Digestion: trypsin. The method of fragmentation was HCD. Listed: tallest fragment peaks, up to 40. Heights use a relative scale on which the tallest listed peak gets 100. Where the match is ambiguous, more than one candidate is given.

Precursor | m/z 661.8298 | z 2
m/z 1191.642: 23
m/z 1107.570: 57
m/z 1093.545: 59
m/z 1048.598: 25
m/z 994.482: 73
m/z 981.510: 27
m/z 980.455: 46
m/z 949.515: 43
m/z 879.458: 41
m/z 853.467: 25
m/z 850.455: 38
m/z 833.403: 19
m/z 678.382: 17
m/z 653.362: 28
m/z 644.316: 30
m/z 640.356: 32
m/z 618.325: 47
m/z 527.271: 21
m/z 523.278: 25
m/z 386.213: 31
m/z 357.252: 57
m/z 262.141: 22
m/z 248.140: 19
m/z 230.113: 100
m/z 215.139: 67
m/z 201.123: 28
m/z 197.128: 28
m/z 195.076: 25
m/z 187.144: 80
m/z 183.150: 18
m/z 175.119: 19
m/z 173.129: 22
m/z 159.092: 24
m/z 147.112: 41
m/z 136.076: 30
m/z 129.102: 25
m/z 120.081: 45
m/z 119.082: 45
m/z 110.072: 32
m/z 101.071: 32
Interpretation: TQIFDDVEVEK
Estimated confidence: 90%
Calculated mass: 1321.6402 Da
Matched intensity: 24%
Bonds covered: 3 of 10
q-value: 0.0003
Observed mass: 1321.645 Da
Explained peaks:
m/z 1191.642: 23 (n/a)
m/z 1107.570: 57 (n/a)
m/z 1093.545: 59 (y_9)
m/z 1048.598: 25 (n/a)
m/z 994.482: 73 (n/a)
m/z 981.510: 27 (n/a)
m/z 980.455: 46 (y_8)
m/z 949.515: 43 (n/a)
m/z 879.458: 41 (n/a)
m/z 853.467: 25 (n/a)
m/z 850.455: 38 (n/a)
m/z 833.403: 19 (n/a)
m/z 678.382: 17 (n/a)
m/z 653.362: 28 (n/a)
m/z 644.316: 30 (n/a)
m/z 640.356: 32 (n/a)
m/z 618.325: 47 (n/a)
m/z 527.271: 21 (n/a)
m/z 523.278: 25 (n/a)
m/z 386.213: 31 (n/a)
m/z 357.252: 57 (n/a)
m/z 262.141: 22 (n/a)
m/z 248.140: 19 (n/a)
m/z 230.113: 100 (b_2)
m/z 215.139: 67 (n/a)
m/z 201.123: 28 (n/a)
m/z 197.128: 28 (n/a)
m/z 195.076: 25 (n/a)
m/z 187.144: 80 (n/a)
m/z 183.150: 18 (n/a)
m/z 175.119: 19 (n/a)
m/z 173.129: 22 (n/a)
m/z 159.092: 24 (n/a)
m/z 147.112: 41 (y_1)
m/z 136.076: 30 (n/a)
m/z 129.102: 25 (y_1-H2O)
m/z 120.081: 45 (imm. F)
m/z 119.082: 45 (n/a)
m/z 110.072: 32 (n/a)
m/z 101.071: 32 (imm. Q)